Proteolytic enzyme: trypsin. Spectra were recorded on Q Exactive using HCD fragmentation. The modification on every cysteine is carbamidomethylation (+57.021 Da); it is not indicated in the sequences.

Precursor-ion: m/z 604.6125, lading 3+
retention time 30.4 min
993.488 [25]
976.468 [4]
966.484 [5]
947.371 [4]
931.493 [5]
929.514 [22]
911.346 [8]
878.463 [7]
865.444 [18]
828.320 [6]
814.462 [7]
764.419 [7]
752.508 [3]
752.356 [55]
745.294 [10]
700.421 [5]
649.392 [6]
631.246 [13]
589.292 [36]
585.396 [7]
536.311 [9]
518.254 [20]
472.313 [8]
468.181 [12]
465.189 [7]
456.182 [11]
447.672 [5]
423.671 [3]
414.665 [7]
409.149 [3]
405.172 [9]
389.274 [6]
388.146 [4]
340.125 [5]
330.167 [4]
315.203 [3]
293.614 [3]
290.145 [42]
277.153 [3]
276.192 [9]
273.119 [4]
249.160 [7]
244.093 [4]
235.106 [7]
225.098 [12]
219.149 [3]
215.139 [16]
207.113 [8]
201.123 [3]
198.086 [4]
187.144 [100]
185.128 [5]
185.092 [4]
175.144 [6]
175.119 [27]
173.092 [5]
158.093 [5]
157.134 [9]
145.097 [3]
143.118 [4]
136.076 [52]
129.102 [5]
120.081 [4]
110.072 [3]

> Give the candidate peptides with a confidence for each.
SHDQYNTTIYALDDR
How sure: near certain
Other possibilities: none found

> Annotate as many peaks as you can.
110.072 imm(H), 136.076 imm(Y), 157.134 internal-AL-CO, 158.093 y1-NH3, 175.119 y1, 185.128 internal-AL, 187.144 internal-TI-CO, 207.113 internal-YA-CO, 215.139 internal-TI, 225.098 b2, 235.106 internal-YA, 244.093 internal-DQ, 249.160 internal-IY-CO, 273.119 y2-NH3, 277.153 internal-IY, 290.145 y2, 340.125 b3, 388.146 y3-NH3, 405.172 y3, 414.665 b7-H2O^2+, 423.671 b7^2+, 465.189 b8-H2O^2+, 468.181 b4, 518.254 y4, 589.292 y5, 631.246 b5, 745.294 b6, 752.356 y6, 828.320 b7-H2O, 865.444 y7, 966.484 y8